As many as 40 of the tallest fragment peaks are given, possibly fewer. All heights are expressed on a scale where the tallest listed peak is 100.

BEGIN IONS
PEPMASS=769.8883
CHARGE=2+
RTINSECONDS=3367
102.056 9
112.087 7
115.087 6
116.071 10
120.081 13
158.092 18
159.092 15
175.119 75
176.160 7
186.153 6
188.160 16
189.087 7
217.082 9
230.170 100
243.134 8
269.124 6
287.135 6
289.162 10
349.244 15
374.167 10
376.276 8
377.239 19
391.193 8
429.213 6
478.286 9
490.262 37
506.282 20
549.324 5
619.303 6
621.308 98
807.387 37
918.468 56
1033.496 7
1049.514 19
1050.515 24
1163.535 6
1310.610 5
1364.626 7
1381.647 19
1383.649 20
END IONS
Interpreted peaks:
175.119  y1 +R
391.193  y3 +SE
490.262  y4 +V
619.303  y5 +E
918.468  y7 +WL
1033.496  y8 +D
377.239  b1 +[+229.1629]-F
506.282  b2 +E
621.308  b3 +D
807.387  b4 +W
1049.514  b6 +LE
158.092  y1-17
287.135  y2-17
374.167  y3-17
349.244  a1
478.286  a2
189.087  int(SE-28)
217.082  int(SE)
243.134  int(LE)
429.213  int(WLE)
102.056  Imm-E
112.087  Imm-R-17
120.081  Imm-F
159.092  Imm-W
230.170  whole tag
1050.515  b6 isotope
Interpretation: [+229.1629]-FEDWLEVSER (confidence 99%)
Modified residues: a TMT 6/10/11-plex tag on the N-terminus; Chemical formula: C67[13C]4H104N15[15N]O22; Precursor mass error: +0.3 ppm; Explained intensity: 83%; Cleavages seen: 8 of 9; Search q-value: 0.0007; Protein: Nesprin-1 (Syne1, Q6ZWR6); Residues: 8014-8023; Observed mass: 1537.762 Da

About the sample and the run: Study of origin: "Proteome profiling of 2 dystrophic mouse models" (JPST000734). The sample derives from Mus musculus. Peptides were produced with trypsin as the protease. Mass spectrometer: Q Exactive. Fragmentation method: HCD.